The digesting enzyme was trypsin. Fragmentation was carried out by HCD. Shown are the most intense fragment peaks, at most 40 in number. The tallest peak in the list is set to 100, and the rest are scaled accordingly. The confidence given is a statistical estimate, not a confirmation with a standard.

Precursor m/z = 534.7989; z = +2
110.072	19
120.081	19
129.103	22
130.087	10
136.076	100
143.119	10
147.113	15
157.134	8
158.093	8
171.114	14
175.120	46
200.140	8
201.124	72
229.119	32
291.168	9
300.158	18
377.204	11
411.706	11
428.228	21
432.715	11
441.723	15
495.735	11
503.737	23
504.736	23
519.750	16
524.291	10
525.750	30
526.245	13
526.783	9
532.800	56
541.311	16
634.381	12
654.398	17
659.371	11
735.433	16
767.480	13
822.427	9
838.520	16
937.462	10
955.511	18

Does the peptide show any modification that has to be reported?
No, none.

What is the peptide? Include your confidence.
{"LGYTSLSLSK": "99%"}

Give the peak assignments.
129.103 y(1)-H2O; 130.087 y(1)-NH3; 136.076 Imm-Y; 143.119 a(2); 147.113 y(1); 171.114 b(2); 634.381 y(6); 735.433 y(7); 955.511 y(9)
Probable co-eluting peptide: DLALIIHGSK (2+, m/z 533.81): 229.119 b(2); 291.168 y(3); 300.158 b(3); 428.228 y(4); 541.311 y(5); 654.398 y(6); 767.480 y(7); 838.520 y(8)